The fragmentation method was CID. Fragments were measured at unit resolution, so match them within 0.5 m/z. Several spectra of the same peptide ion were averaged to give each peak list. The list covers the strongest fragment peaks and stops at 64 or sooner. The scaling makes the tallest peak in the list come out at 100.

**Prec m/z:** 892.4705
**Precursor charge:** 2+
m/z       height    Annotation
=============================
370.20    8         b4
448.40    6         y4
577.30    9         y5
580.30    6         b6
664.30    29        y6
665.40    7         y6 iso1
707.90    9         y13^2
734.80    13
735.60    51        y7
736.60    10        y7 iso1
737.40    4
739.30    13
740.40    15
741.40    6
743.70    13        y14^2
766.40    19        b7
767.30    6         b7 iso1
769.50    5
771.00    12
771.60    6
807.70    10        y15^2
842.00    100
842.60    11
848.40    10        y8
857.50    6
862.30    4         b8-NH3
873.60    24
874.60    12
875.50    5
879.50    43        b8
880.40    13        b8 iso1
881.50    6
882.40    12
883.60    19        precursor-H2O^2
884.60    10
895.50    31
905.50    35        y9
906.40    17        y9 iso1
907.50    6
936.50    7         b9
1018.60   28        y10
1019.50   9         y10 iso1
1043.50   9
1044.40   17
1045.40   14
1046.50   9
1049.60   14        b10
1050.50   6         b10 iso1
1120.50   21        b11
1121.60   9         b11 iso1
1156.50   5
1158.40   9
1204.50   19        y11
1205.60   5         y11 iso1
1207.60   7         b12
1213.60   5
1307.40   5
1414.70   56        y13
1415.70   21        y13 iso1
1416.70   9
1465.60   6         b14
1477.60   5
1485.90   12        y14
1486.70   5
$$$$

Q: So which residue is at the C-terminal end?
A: Arginine, symbol R.

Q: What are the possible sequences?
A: {"GLQAPLWIGLASEEGSR": "99%"}

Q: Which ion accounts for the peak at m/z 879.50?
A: The signal at m/z 879.50 is annotated b8: the first 8 residues (GLQAPLWI), charge 1+.

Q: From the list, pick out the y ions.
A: y4, y5, y6, y7, y8, y9, y10, y11, y13, y14 and y15.